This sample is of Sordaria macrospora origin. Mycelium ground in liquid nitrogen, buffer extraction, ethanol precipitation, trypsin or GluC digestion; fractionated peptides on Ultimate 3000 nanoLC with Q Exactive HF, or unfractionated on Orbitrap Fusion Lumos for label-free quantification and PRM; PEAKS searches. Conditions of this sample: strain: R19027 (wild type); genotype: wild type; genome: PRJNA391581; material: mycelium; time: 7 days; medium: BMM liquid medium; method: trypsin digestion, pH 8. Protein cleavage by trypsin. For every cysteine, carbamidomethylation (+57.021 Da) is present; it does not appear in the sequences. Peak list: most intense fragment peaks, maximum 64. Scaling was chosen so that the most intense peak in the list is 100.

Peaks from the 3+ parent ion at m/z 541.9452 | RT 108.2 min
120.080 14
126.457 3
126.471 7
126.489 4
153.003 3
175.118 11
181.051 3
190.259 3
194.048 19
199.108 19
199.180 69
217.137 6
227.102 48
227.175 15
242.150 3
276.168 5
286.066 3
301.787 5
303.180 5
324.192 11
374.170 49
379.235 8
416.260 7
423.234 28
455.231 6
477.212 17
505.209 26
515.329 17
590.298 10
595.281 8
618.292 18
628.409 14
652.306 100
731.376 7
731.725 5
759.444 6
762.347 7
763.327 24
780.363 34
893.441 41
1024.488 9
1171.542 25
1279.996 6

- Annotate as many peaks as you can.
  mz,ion
175.118,y1+ +R
276.168,y2+ +T
423.234,y3+ +F
595.281,y5+ +GD
652.306,y6+ +G
780.363,y7+ +Q
893.441,y8+ +L
1024.488,y9+ +M
1171.542,y10+ +F
227.175,b2+ +II
731.376,b6+
762.347,y7-H2O+
763.327,y7-NH3+
199.180,a2+
199.108,int. PE-CO
227.102,int. PE
242.150,int. LQ
374.170,int. PEF
505.209,int. PEFM
618.292,int. PEFML
120.080,immonium F

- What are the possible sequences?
  IIPEFMLQGGDFTR
ID confidence: very high